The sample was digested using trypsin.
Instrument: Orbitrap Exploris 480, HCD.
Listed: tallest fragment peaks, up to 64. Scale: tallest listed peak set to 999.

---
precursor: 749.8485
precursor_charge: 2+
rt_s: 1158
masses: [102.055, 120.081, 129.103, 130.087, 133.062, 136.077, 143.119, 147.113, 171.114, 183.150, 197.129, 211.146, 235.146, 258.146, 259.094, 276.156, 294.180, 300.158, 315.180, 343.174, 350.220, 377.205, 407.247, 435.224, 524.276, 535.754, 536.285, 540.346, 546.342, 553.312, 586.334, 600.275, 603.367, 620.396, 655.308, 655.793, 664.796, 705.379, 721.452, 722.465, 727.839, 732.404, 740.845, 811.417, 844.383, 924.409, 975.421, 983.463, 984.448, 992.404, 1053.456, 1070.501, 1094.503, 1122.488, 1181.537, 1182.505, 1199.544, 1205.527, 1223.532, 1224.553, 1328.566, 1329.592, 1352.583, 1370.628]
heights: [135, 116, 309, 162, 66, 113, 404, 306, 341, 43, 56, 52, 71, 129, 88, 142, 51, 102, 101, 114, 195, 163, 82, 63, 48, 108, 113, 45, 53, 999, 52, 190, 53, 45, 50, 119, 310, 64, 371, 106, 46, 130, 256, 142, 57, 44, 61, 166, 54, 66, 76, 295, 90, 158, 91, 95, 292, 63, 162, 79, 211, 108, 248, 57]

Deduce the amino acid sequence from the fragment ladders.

Precursor m/z 749.8485, charge 2+, neutral mass 1497.682 Da.

The y ladder begins at 19.018 (water plus a proton) and is read from the C-terminus:
y1 147.113: +128.095 = K
y2 276.156: +129.043 = E
y3 377.205: +101.049 = T
y4 524.276: +147.071 = F
y5 655.308: +131.032 = M
y6 811.417: +156.109 = R
y8 983.463: +172.046 = a gap (could be D + G, in either order)
y9 1070.501: +87.038 = S
y10 1199.544: +129.043 = E
Whole peptide (MH+) minus the last y ion: 299.15 = a gap (could be L/I + W, in either order)

Beginning at a proton (1.007), read the b ions from the N-terminus:
b2 171.114: +170.107 = a gap (could be A + V, or G + L/I, in either order)
b3 300.158: +129.044 = E
b? 844.383: +544.225 = unidentified residues
b? 975.421: +131.038 = M
b? 1122.488: +147.067 = F
b? 1223.532: +101.044 = T
b? 1352.583: +129.051 = E
The gap from the last b ion to the whole peptide (MH+, less water) is 128.10, which corresponds to K

Reading, N- to C-terminus: [170.107]EES[172.046]RMFTEK (unresolved stretches are given as masses).

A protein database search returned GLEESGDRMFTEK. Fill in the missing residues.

170.107 Da is GL, whose residues add up to 170.106.
172.046 Da is GD, whose residues add up to 172.048.
The whole peptide comes to 1497.677 Da, against 1497.682 measured.

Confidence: 0.99
Marked peaks: immonium E = 102.055; immonium F = 120.081; y1-18 = 129.103; y1-17 = 130.087; a2 = 143.119; y1 = 147.113; b2 = 171.114; y2-18 = 258.146; internal-EE = 259.094; y2 = 276.156; b3 = 300.158; y3 = 377.205; y4 = 524.276; y9^2 = 535.754; y10^2 = 600.275; y5 = 655.308; y11-18^2 = 655.793; y11^2 = 664.796; prec-18^2 = 740.845; y6 = 811.417; b8 = 844.383; b9 = 975.421; y8 = 983.463; y9 = 1070.501; a10 = 1094.503; b10 = 1122.488; y10-18 = 1181.537; y10-17 = 1182.505; y10 = 1199.544; b11-18 = 1205.527; b11 = 1223.532; b12 = 1352.583